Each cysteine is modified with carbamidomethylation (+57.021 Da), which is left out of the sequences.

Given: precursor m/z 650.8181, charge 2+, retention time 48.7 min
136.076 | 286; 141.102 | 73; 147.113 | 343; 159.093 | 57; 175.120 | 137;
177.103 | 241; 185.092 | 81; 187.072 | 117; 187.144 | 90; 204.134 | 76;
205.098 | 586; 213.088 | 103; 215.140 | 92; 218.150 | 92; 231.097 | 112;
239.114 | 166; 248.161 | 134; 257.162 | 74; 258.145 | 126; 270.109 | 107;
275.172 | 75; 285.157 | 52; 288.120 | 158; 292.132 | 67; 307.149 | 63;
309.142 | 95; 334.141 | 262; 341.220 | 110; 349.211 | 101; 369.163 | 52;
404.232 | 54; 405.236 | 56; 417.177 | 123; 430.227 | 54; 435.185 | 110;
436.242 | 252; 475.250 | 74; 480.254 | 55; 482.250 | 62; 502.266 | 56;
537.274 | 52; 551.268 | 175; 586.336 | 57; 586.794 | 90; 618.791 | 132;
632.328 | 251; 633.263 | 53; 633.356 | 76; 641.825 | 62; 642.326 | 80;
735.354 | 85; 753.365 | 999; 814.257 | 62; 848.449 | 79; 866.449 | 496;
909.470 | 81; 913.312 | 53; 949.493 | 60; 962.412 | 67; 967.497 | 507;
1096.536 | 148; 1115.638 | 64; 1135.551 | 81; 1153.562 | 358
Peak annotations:
147.113 y1
248.161 y2
349.211 y3
436.242 y4
551.268 y5
753.365 y7
866.449 y8
967.497 y9
1096.536 y10
1153.562 y11
205.098 b2
334.141 b3
435.185 b4
735.354 y7-H2O
949.493 y9-H2O
475.250 y9-H2O^2
1135.551 y11-H2O
417.177 b4-H2O
177.103 a2
187.072 internal GE
187.144 internal TL-CO
213.088 internal ET-H2O
215.140 internal TL
231.097 internal ET
270.109 internal GET-H2O
288.120 internal GET
Proposed sequence: FGETLTTDSTTK (0.99)
Modified residues: none
Elemental formula: C55H89N13O23
Share of listed intensity explained: 64%
Bond coverage: 10 of 11

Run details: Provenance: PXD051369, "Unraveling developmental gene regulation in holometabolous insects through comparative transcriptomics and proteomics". The specimen is from Bombyx mori. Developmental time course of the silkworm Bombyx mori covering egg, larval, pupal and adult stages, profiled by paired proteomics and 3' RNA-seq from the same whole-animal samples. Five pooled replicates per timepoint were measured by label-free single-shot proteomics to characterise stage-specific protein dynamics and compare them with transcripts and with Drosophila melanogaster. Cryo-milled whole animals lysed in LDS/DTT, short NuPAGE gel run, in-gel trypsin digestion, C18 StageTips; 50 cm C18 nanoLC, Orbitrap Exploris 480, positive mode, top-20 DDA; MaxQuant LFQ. The sample: material: whole animal; time: pupa, day 3 post-pupation; stage: pupa. The peptides result from digestion with trypsin. Instrument used: Orbitrap Exploris 480. Fragmentation used: HCD.